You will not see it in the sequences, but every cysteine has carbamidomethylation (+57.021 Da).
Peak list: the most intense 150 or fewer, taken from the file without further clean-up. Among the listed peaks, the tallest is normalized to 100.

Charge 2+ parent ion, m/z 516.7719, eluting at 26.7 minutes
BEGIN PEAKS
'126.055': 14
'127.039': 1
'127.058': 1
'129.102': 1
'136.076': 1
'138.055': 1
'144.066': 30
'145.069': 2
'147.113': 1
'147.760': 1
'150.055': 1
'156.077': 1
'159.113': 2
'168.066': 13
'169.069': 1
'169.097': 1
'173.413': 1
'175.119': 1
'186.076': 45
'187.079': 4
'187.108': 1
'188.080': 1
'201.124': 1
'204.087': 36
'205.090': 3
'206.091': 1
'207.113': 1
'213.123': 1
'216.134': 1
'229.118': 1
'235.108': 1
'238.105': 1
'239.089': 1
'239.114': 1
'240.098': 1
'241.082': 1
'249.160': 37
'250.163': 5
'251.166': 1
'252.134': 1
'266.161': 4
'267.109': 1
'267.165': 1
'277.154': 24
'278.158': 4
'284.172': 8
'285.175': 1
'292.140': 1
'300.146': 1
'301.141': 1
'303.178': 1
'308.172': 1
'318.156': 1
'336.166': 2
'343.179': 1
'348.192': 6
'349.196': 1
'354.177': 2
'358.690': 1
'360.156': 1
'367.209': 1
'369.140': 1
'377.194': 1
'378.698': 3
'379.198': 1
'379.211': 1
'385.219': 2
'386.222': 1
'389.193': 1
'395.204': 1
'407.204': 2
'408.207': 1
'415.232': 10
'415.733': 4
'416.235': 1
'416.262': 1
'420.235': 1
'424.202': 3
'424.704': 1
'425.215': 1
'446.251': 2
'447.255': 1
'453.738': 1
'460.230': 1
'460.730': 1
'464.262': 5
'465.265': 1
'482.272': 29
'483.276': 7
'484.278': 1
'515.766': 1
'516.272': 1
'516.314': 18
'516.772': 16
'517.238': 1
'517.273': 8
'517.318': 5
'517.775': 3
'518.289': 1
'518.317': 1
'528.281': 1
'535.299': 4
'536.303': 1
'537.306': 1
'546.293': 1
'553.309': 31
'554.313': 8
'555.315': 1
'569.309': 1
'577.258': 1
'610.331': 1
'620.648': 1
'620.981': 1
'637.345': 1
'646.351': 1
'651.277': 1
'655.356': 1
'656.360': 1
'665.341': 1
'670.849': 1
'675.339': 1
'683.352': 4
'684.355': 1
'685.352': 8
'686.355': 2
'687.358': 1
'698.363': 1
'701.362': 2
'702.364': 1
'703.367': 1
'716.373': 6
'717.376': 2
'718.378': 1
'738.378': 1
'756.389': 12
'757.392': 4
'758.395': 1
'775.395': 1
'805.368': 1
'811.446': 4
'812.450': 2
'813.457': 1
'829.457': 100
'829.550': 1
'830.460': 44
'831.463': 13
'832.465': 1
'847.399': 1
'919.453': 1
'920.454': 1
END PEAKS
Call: no confident match
Precursor neutral mass: 1031.529 Da

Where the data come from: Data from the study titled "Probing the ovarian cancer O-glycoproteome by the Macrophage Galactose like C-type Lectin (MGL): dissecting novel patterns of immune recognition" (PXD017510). Source species: Homo sapiens. Sample conditions: strain: SKOV-3; material: total cell lysate; genotype: COSMC knockout (SimpleCell); medium: McCoy's 5a with 10% fetal calf serum; health: ovarian cancer; extract: VVA lectin weak affinity chromatography Tn-glycopeptide enrichment. Enzyme: trypsin. Instrument and fragmentation method: Orbitrap Fusion, HCD.